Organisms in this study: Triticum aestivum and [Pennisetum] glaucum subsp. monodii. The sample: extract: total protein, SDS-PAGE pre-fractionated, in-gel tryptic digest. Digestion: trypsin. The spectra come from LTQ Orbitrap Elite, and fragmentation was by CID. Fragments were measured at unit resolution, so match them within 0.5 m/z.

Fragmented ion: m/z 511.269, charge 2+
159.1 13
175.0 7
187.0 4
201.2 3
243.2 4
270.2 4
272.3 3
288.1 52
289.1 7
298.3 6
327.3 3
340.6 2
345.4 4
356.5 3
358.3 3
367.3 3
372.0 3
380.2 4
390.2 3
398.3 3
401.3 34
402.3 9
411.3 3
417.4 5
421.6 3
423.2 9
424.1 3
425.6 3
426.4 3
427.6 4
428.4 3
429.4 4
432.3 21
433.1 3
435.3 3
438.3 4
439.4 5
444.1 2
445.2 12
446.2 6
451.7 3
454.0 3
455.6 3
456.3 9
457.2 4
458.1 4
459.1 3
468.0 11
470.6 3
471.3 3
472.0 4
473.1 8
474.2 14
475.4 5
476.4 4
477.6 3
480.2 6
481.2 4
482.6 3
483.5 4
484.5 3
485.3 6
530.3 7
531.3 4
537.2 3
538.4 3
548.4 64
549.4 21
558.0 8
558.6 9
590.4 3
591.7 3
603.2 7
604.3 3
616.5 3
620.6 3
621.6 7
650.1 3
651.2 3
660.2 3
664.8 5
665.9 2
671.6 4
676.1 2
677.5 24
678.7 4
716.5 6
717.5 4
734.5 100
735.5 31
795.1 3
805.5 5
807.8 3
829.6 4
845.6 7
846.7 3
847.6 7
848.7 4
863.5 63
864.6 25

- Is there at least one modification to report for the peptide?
  No, there is none to report.

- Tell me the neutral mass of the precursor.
  The expression (m/z − 1.00728) × 2 evaluates to 1020.523 Da.

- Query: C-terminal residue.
  That is arginine (R).

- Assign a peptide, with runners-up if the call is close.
  SAEGEFLLR [0.99]

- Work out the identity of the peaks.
  b2	159.1
b3 or y2	288.1
y3	401.3
y3 isotope	402.3
y7++	432.3
b5-H2O	456.3
y8++	468.0
b5	474.2
b5 isotope	475.4
y4	548.4
y4 isotope	549.4
y5	677.5
y5 isotope	678.7
y6	734.5
y6 isotope	735.5
b8	847.6
b8 isotope	848.7
y7	863.5
y7 isotope	864.6

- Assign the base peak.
  The peak at m/z 734.5 comes from y6, that is, the last 6 residues (GEFLLR), charge 1+.

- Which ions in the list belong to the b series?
  b2, b5 and b8.

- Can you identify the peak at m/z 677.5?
  Assignment for m/z 677.5: y5, i.e. the last 5 residues (EFLLR), charge 1+.

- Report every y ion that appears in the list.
  y3, y4, y5, y6, y7 and y8.